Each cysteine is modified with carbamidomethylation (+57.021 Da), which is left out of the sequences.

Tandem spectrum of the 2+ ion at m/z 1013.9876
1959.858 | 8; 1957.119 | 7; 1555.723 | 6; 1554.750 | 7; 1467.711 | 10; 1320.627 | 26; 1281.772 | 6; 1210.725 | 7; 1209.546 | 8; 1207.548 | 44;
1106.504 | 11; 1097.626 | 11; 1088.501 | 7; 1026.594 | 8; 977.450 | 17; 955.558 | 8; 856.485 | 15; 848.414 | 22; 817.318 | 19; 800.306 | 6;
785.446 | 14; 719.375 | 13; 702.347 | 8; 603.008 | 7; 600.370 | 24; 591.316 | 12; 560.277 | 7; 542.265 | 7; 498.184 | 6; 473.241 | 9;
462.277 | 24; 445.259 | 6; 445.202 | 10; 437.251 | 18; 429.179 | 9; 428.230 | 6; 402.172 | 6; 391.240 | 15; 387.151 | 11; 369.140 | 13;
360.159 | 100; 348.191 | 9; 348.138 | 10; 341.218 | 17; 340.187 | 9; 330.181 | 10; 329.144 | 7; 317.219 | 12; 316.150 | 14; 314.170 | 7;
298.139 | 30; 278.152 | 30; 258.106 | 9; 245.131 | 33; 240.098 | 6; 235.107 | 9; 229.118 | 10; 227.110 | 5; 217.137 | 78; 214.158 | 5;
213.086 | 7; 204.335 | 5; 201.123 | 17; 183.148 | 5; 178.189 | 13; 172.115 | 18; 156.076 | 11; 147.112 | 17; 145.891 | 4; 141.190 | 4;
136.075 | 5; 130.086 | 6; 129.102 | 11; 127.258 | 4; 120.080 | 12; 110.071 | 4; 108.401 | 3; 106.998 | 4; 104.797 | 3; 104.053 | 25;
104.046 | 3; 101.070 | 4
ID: MIDLSFLTEEEQEAIMK 0.99
Molecular formula: C88H143N19O31S2 | Monoisotopic mass: 2025.9639 Da | Error: -1.6 ppm | Share of listed intensity explained: 66% | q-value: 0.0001 | Measured neutral mass: 2025.961 Da | Order not fixed by the main ion series: M1-I2
Peak annotations: 101.07 is Q immonium | 104.05 is M immonium | 120.08 is F immonium | 129.10 is y1-H2O | 130.09 is y1-NH3 | 147.11 is y1 | 201.12 is int. LS | 217.14 is a2 | 229.12 is int. ID | 235.11 is int. SF | 240.10 is int. EQ-H2O | 245.13 is b2 | 258.11 is int. EQ | 278.15 is y2 | 298.14 is int. DLS-H2O | 314.17 is int. EAI | 316.15 is int. DLS | 329.14 is int. QEA | 330.18 is int. LSF-H2O | 348.19 is int. LSF | 360.16 is b3 | 369.14 is int. EEQ-H2O | 387.15 is int. EEQ | 391.24 is y3 | 462.28 is y4 | 473.24 is b4 | 542.27 is b5-H2O | 560.28 is b5 | 591.32 is y5 | 702.35 is y6-NH3 | 719.38 is y6 | 848.41 is y7 | 977.45 is y8 | 1088.50 is y9-H2O | 1106.50 is y9 | 1207.55 is y10 | 1320.63 is y11 | 1467.71 is y12 | 1554.75 is y13

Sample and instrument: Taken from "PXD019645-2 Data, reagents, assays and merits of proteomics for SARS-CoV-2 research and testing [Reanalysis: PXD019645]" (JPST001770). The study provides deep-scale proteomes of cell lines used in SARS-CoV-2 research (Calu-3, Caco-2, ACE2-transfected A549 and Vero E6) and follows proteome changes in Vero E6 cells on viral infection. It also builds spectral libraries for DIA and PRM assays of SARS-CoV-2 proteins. Peptides were produced with trypsin as the protease. MS used: Orbitrap Fusion Lumos.